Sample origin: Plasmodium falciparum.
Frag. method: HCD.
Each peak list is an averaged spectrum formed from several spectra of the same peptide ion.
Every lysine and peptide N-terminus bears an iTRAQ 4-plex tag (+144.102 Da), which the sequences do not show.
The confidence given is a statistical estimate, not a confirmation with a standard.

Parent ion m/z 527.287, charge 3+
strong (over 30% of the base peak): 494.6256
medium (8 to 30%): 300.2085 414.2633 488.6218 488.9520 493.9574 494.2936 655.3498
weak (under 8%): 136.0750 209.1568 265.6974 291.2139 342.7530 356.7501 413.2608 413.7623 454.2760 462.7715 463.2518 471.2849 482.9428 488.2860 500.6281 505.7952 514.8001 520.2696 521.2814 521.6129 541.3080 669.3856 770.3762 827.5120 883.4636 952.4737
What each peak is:
| m/z | ion |
|---|---|
| 136.0750 | immonium Y |
| 209.1568 | b1++ |
| 265.6974 | b2++ |
| 291.2139 | y1+ |
| 300.2085 | b3-H3PO4++ |
| 356.7501 | b4-H3PO4++ |
| 414.2633 | b5-H3PO4++ |
| 454.2760 | y2+ |
| 463.2518 | b5++ |
| 471.2849 | b6-H3PO4++ |
| 494.6256 | parent-H3PO4+++ |
| 514.8001 | b7-H3PO4++ |
| 520.2696 | b6++ |
| 521.2814 | parent-H2O+++ |
| 521.6129 | parent-NH3+++ |
| 541.3080 | y3+ |
| 655.3498 | y4+ |
| 669.3856 | a3+ |
| 770.3762 | y5+ |
| 827.5120 | b5-H3PO4+ |
| 883.4636 | y6+ |
| 952.4737 | y7-H3PO4+ |
Assignment: KIS[+79.9663]IDNSYK (prob. 0.99)
Matched intensity: 73%
Order taken from the database: none